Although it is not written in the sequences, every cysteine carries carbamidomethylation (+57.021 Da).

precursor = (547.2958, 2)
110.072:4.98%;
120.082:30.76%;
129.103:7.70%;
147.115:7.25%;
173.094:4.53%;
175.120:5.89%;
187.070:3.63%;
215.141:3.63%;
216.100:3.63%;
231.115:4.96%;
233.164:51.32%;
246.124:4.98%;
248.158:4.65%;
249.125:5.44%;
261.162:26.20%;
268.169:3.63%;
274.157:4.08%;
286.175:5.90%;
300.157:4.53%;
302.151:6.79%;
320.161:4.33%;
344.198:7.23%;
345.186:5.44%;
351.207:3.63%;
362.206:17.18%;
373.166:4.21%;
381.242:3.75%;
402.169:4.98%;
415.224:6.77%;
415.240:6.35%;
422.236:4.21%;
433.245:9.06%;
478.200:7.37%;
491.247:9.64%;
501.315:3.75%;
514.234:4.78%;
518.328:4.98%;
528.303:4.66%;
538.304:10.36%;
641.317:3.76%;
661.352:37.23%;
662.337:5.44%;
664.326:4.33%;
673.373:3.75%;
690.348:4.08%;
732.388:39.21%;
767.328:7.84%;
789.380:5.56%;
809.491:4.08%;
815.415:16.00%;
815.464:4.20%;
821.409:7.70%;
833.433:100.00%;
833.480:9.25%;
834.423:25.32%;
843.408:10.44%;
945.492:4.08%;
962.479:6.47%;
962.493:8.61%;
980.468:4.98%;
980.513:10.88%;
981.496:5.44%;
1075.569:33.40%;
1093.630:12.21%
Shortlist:
1. LFTALGENTK (99%)
Modifications: none
Theoretical neutral mass: 1092.5815 Da
Matched intensity: 62%
Cleavages seen: 8 of 9
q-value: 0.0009
Precursor neutral mass: 1092.577 Da
Residues whose order the peaks leave open: L5-G6
Peak labels: 147.115 -> y1 | 248.158 -> y2 | 491.247 -> y4 | 661.352 -> y6 | 833.433 -> y8 | 980.513 -> y9 | 261.162 -> b2 | 362.206 -> b3 | 433.245 -> b4 | 732.388 -> b7 | 129.103 -> y1-H2O | 815.415 -> y8-H2O | 962.493 -> y9-H2O | 344.198 -> b3-H2O | 415.240 -> b4-H2O | 233.164 -> a2 | 173.094 -> int TA | 187.070 -> int GE | 216.100 -> int NT | 249.125 -> int FT | 286.175 -> int TAL | 300.157 -> int LGE | 302.151 -> int FTA-H2O | 320.161 -> int FTA | 120.082 -> imm. F

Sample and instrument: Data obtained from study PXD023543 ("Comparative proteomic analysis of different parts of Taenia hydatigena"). Organism(s): Taenia hydatigena. Digest: trypsin. Source instrument: TripleTOF 5600.